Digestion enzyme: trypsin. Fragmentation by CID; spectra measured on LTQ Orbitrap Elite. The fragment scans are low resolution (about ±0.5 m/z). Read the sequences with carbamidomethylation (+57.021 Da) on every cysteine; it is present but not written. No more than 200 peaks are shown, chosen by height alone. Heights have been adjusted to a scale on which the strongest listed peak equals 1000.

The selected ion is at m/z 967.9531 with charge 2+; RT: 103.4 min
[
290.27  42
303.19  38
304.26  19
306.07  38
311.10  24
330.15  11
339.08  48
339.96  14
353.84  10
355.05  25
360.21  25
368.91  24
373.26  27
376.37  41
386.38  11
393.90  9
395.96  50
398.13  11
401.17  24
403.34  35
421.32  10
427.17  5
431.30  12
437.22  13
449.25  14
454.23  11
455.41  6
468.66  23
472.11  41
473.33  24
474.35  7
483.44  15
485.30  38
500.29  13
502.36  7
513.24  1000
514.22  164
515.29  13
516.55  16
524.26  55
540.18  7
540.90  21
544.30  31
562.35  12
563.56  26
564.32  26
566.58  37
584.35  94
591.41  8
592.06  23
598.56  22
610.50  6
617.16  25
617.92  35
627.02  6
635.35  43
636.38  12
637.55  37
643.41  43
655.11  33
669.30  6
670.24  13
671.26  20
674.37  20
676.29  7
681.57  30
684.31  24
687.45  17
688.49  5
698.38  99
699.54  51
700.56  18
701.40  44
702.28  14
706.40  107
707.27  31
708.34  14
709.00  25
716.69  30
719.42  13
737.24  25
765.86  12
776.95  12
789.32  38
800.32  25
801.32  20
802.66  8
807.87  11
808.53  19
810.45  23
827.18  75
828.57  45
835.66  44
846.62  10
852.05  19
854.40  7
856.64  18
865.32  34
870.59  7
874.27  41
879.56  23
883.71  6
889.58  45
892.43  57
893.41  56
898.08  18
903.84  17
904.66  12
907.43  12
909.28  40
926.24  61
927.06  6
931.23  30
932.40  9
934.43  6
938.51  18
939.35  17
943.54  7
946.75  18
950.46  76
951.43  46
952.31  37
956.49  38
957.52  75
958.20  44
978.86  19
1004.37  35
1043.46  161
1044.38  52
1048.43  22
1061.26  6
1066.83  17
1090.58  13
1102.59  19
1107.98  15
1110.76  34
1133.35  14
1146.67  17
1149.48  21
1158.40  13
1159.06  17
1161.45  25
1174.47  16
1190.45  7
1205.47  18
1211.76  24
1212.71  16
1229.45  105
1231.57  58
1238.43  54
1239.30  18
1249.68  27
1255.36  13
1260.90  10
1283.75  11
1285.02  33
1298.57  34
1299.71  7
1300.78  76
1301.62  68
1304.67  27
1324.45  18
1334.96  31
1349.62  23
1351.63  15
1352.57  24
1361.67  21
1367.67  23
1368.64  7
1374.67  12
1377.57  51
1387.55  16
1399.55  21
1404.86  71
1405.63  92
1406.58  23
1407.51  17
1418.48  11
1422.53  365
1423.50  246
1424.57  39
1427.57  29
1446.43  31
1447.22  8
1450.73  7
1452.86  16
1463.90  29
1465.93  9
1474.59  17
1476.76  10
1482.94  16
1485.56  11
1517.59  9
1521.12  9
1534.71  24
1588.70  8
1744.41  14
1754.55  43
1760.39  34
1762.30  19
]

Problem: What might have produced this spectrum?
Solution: DVDAAYAWSEENAPLQR [0.99]

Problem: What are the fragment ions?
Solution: y4 (513.24), b13 (1422.53), b13 iso1 (1423.50), y4 iso1 (514.22), y9 (1043.46), b7 (706.40), y10 (1229.45), y6 (698.38), y5 (584.35), b13-NH3 (1405.63), b8 (892.43), y9 iso1 (1044.38), y6 iso1 (699.54), b6 (635.35), b5 (472.11), b8-H2O (874.27), y2 (303.19), y8 (956.49), b7 iso1 (707.27), a4 (373.26), b6-H2O (617.16), b4 (401.17), y13 (1534.71), b13-NH3 iso1 (1406.58), y7-NH3 (810.45), b6 iso1 (636.38)

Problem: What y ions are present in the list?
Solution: y2, y4, y5, y6, y8, y9, y10 and y13.

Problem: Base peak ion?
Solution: The signal at m/z 513.24 corresponds to y4, namely the last 4 residues (PLQR), charge 1+.

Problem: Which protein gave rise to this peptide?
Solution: Ribonucleoside-diphosphate reductase 2 subunit beta (nrdF, P37146), residues 117 to 133.

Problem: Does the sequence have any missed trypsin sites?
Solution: Zero missed sites.